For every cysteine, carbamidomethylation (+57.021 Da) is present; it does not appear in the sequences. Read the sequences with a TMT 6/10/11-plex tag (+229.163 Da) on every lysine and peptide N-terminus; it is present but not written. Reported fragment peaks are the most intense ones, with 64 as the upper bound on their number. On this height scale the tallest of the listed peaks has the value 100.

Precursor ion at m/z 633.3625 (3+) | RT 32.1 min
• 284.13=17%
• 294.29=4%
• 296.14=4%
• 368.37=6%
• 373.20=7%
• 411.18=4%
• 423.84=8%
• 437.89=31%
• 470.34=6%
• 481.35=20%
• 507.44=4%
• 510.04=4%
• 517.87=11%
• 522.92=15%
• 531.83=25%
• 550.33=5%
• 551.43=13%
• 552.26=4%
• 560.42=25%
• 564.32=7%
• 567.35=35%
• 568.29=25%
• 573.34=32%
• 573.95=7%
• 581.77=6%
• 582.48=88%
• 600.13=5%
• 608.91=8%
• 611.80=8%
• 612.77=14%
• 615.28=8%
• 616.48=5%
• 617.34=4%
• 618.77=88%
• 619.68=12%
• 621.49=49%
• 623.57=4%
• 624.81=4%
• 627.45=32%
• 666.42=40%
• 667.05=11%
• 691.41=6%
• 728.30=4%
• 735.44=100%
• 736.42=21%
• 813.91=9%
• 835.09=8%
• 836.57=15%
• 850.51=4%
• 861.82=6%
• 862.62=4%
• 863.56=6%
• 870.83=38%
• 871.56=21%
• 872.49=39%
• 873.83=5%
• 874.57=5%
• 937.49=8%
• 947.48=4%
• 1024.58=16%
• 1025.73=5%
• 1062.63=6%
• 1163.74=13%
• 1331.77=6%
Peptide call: KASESTTPAPPTPR
Conf.: almost certain, 99%
Calculated mass: 1897.0675 Da
Matched intensity: 52%
Protein: MICAL-like protein 1 (MICALL1, Q8N3F8)
Position in protein: 307-320
Protein's organism: Homo sapiens
Neutral mass: 1897.066 Da
Order not fixed by the main ion series: A2-E4, P8-A9, P11-T12, P13-R14
Fragment ions: y4 (470.34), y5 (567.35), y5++ (284.13), y7 (735.44), y7++ (368.37), y8 (836.57), y9 (937.49), y10 (1024.58), b1++ (294.29), b4 (874.57), b4++ (437.89), b5++ (481.35), b6 (1062.63), b6++ (531.83), b7 (1163.74), b7++ (582.48), b9 (1331.77), b9++ (666.42), b12++ (813.91), y5-NH3 (550.33), y12-H2O++ (611.80), b7-H2O++ (573.34), precursor-H2O+++ (627.45), y7 M+1 (736.42), y10 M+1 (1025.73)

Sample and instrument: Organism of origin: Homo sapiens. Recorded for this sample: fraction: 2. Digestion enzyme: trypsin. Spectra were recorded on Orbitrap Fusion Lumos using CID fragmentation. Fragments were measured at unit resolution, so match them within 0.5 m/z.